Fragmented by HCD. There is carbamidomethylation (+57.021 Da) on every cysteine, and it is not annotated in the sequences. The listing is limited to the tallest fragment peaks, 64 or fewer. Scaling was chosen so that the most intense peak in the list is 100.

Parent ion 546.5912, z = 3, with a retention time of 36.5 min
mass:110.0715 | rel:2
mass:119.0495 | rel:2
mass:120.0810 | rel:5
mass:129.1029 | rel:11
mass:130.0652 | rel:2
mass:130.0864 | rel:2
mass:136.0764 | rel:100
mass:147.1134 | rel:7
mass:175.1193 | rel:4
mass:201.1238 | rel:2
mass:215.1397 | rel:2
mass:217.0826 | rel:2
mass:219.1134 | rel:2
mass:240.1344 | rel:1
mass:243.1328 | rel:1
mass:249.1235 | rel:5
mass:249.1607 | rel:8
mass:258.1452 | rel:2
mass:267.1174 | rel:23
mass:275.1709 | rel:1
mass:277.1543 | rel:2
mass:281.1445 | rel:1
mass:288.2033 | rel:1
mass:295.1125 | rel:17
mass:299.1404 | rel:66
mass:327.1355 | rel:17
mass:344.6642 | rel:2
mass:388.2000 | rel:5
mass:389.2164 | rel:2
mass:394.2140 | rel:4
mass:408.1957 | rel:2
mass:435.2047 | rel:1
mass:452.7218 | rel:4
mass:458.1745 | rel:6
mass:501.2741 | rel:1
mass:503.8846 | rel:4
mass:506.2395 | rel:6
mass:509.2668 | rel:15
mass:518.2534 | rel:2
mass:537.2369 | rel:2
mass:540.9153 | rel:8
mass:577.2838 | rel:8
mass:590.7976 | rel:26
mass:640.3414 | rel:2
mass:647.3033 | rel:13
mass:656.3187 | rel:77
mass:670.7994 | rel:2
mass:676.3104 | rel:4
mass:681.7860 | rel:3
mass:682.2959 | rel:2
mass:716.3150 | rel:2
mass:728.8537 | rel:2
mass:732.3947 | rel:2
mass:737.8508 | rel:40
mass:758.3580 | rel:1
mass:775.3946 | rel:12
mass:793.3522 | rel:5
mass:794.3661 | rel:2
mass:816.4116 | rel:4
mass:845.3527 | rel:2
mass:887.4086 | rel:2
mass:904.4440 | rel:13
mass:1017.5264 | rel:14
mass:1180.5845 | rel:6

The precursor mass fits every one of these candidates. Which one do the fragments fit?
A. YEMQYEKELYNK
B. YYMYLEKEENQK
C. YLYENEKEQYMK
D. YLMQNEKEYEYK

Which one? B, YYMYLEKEENQK.

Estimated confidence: 0.99
Identified fragments: 147.11 = y1; 275.17 = y2; 389.22 = y3; 518.25 = y4; 647.30 = y5; 775.39 = y6; 388.20 = y6^2; 904.44 = y7; 452.72 = y7^2; 1017.53 = y8; 509.27 = y8^2; 1180.58 = y9; 590.80 = y9^2; 656.32 = y10^2; 737.85 = y11^2; 327.14 = b2; 458.17 = b3; 682.30 = b10^2; 129.10 = y1-18; 130.09 = y1-17; 258.15 = y2-17; 758.36 = y6-17; 887.41 = y7-17; 728.85 = y11-18^2; 716.32 = b5-18; 845.35 = b6-18; 299.14 = a2; 540.92 = p-17^3; 215.14 = int LE-28; 243.13 = int LE; 249.16 = int YL-28; 267.12 = int YM-28; 277.15 = int YL; 295.11 = int YM; 408.20 = int MYL; 537.24 = int MYLE; 136.08 = immonium Y